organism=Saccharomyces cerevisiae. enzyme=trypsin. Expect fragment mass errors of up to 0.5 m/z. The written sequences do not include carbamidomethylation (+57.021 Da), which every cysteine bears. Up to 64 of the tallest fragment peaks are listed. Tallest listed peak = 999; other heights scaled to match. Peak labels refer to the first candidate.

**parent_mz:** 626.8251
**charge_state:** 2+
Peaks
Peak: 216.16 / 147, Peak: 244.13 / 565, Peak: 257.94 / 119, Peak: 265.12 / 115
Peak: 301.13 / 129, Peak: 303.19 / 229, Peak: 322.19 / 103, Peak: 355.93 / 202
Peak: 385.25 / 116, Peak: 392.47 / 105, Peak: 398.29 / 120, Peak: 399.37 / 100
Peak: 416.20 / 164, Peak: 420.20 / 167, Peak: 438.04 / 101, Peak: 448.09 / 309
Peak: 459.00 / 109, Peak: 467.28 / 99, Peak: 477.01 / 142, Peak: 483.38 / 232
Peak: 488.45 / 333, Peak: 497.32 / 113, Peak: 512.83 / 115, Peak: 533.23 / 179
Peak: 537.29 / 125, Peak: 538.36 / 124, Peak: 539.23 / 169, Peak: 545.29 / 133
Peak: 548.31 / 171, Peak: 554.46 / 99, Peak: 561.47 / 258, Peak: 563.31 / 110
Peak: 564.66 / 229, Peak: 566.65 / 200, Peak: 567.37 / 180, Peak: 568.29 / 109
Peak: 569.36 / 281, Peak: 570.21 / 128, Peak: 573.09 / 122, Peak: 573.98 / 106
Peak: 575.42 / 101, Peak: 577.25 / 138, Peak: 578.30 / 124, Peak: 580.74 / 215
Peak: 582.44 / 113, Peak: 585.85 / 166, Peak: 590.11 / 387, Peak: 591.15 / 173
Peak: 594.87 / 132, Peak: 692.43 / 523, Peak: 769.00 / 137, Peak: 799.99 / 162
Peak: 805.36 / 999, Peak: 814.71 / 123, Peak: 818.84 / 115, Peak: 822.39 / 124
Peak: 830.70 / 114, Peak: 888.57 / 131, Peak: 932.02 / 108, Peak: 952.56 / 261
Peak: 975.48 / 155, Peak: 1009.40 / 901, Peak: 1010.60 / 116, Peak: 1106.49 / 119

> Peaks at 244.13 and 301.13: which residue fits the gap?
Difference 57.00, in line with glycine (G) (residue mass 57.02).

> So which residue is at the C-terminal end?
That is lysine (K).

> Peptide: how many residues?
The peptide is 11 residues long.

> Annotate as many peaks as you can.
805.36 y7; 1009.40 y9; 244.13 b2; 692.43 y6; 448.09 b4; 952.56 y8; 303.19 y3; 420.20 a4; 416.20 y4; 216.16 a2; 477.01 y8²⁺; 545.29 y5; 301.13 b3; 398.29 y4-H2O; 1106.49 b10; 1010.60 y9 isotope

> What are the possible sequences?
GWGFIM(ox)ELGVK (99%)

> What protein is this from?
Serine/threonine-protein kinase PTK2/STK2 (PTK2, P47116), residues 336 to 346.